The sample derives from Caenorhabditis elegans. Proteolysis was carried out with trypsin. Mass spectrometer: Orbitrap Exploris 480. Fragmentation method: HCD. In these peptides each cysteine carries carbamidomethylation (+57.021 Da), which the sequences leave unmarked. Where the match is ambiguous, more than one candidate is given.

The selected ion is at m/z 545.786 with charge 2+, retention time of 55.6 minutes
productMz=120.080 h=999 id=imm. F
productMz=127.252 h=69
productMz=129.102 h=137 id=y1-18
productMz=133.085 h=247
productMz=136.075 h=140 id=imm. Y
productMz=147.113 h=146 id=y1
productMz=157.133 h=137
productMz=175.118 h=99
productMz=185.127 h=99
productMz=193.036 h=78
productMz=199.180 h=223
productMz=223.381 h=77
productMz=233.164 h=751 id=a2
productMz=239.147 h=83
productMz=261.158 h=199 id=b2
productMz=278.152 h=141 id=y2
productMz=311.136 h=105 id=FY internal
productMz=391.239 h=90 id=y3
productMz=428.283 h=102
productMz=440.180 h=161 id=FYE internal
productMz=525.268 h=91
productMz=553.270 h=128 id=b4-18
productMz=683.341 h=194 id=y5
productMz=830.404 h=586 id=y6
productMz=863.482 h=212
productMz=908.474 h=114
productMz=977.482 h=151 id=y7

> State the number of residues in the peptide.
8 residues long.

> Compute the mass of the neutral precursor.
1089.557 Da [(m/z − 1.00728) × 2].

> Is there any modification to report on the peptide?
No modification to report.

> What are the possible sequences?
LFFYEIMK
Chance of being right: 99%

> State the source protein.
Condensin complex subunit 1 (dpy-28, Q9U2M1), residues 932 to 939.

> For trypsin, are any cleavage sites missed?
There are none.

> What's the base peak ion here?
m/z 120.080 is imm. F: the immonium ion of phenylalanine.